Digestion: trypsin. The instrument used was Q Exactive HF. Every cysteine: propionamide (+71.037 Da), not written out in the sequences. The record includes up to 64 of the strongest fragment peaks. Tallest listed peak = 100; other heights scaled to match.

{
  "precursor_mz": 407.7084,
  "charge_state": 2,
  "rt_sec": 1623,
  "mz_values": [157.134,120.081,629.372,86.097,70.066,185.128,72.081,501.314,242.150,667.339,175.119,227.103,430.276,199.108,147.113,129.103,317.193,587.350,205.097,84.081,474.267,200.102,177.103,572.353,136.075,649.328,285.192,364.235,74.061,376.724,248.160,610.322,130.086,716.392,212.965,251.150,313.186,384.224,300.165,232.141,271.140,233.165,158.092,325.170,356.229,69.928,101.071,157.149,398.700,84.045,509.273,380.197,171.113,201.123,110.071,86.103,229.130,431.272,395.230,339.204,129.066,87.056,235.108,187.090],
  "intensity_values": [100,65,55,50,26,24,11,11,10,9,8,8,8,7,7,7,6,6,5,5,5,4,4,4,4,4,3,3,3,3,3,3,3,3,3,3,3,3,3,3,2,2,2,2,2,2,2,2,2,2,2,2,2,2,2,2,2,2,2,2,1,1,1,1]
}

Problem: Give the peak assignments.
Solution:
120.081  immonium F
667.339  y6
147.113  y1
129.103  y1-H2O
205.097  b2
84.081  immonium K-NH3
177.103  a2
649.328  y6-H2O
74.061  immonium T
248.160  y2
610.322  y5
130.086  y1-NH3
325.170  y6-H2O²⁺
398.700  prec-H2O²⁺
509.273  y4
395.230  y3
87.056  immonium N

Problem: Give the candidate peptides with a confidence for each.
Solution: {"FGTNFTK": "very high, 99%"}
Probably mixed in: AIGAALAAR [z=2] - y1 175.119, b2 185.128, b3 242.150, b4 313.186, y3 317.193, b5 384.224, y4 430.276, y5 501.314, y6 572.353, y7 629.372